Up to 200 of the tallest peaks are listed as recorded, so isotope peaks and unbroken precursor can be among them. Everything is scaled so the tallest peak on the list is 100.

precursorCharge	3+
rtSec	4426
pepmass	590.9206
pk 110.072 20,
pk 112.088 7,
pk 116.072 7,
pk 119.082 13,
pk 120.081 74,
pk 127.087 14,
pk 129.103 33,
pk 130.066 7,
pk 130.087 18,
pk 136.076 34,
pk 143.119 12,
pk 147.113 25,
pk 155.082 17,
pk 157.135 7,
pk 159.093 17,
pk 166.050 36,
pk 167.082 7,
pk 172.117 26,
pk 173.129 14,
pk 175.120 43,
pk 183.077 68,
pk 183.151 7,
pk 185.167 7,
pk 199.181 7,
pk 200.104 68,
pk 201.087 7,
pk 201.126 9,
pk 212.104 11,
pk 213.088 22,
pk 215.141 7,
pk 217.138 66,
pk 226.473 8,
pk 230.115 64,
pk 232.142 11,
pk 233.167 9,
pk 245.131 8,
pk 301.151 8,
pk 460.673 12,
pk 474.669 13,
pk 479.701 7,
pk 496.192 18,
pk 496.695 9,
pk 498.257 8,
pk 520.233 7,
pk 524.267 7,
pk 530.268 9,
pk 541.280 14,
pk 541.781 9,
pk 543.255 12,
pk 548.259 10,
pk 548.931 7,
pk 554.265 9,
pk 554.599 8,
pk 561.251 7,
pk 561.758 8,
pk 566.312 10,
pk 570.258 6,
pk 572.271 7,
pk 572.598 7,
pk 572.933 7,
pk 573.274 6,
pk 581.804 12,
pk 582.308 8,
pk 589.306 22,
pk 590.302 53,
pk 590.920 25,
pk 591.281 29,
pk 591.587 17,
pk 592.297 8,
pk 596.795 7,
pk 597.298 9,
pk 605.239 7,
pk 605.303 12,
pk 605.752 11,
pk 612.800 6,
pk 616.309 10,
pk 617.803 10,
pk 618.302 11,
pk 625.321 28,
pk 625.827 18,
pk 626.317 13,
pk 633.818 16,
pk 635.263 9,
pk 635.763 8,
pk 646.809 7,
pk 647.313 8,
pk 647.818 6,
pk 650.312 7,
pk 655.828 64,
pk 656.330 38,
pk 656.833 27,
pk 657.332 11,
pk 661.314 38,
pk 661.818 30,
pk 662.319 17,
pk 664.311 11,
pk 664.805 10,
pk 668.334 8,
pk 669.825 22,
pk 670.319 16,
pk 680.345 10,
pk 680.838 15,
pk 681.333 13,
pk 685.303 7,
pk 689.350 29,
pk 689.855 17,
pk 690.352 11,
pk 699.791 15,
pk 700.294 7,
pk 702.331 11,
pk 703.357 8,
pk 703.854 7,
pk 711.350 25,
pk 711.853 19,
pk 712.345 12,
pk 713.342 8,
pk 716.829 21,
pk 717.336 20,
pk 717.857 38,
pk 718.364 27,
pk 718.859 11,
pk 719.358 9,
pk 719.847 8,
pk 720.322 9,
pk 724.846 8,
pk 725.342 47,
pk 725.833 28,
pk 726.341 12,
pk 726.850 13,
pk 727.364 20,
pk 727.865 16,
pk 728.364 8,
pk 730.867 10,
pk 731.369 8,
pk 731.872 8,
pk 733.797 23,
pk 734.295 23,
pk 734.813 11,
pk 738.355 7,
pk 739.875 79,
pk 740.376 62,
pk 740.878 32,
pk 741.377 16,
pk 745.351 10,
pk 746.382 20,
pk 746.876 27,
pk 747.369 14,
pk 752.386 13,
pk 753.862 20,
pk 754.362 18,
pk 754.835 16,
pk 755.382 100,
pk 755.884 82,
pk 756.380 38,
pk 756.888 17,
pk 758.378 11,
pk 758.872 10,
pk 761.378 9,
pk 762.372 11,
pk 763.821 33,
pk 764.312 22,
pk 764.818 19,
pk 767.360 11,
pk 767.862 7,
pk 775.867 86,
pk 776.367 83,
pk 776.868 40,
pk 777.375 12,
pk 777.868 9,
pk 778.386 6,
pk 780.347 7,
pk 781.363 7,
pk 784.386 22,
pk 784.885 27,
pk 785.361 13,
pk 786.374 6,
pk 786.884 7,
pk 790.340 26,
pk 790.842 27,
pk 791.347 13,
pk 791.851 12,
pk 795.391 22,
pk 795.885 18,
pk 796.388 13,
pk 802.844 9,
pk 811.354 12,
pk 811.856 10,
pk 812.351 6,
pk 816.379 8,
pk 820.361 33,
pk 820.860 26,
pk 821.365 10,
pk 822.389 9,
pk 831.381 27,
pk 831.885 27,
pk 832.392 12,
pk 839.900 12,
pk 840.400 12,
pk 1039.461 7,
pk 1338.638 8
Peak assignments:
- Imm-F, 120.081
- a2, 217.138
- y1, 175.120
- Imm-Y, 136.076
- y11++, 763.821
- y12++, 820.361
- y12++ 13C, 820.860
- precursor+++, 590.920
- Imm-W, 159.093
- y10++, 699.791
- y5, 752.386
- y12-H2O++, 811.354
- y12++ 13C2, 821.365
- y12-H2O++ 13C, 811.856
- y4, 566.312
- b2, 245.131
- y10++ 13C, 700.294
- Imm-R-NH3, 112.088
- y12-H2O++ 13C2, 812.351
ID: MLQEMYNAWPFFR and a calcium ion in place of two protons (+37.947 Da), position not fixed by the fragments
Chance of being right: 0.45
Other possibilities: none in contention
Observed mass: 1769.740 Da

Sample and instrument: The digesting enzyme was trypsin. Precursors were fragmented using HCD.